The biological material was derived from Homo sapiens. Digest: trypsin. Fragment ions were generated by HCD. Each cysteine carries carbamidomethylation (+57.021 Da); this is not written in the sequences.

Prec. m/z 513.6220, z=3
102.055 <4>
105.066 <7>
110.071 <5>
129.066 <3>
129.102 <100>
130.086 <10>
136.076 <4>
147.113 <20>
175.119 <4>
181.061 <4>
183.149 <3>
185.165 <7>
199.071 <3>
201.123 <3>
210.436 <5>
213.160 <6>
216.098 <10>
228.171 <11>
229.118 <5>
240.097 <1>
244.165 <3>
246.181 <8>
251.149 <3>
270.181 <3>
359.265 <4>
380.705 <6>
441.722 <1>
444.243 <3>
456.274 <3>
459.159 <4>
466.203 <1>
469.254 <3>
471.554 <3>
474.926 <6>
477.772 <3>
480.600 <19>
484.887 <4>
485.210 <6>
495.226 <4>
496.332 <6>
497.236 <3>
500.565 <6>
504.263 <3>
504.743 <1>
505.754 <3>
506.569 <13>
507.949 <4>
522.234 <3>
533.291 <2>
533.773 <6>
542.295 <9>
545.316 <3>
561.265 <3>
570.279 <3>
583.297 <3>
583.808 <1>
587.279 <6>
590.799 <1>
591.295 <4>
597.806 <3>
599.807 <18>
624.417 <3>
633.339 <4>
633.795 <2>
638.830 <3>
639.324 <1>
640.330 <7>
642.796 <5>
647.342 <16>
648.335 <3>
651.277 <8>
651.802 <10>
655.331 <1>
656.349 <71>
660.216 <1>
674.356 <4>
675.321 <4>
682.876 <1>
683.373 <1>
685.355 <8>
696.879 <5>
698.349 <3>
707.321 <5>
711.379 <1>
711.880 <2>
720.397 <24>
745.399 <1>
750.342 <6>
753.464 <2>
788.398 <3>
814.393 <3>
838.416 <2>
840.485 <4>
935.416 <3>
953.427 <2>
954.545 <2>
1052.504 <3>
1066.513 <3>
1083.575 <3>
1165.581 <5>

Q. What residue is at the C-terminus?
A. That is lysine (K).

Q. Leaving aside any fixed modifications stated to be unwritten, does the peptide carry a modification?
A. Nope.

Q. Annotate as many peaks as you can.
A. 129.10 (y1-H2O), 656.35 (y11(2+)), 720.40 (y12(2+)), 147.11 (y1), 480.60 (y12(3+)), 599.81 (y10(2+)), 647.34 (b11(2+)), 228.17 (b2), 130.09 (y1-NH3), 542.30 (y9(2+)), 246.18 (y2), 533.77 (y9-NH3(2+)), 696.88 (b12(2+)), 110.07 (imm(H)), 359.27 (y3), 507.95 (precursor-NH3(3+)), 102.06 (imm(E)), 591.30 (y10-NH3(2+)), 840.49 (y7), 638.83 (b11-NH3(2+)), 469.25 (y8-NH3(2+)), 477.77 (y8(2+)), 624.42 (y5), 1083.58 (y9), 533.29 (y9-H2O(2+)), 954.55 (y8), 711.88 (y12-NH3(2+)), 753.46 (y6), 590.80 (b10(2+))

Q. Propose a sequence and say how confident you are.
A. VKLDENSEKHLVK
Estimated confidence: firm
Alternatives: none in contention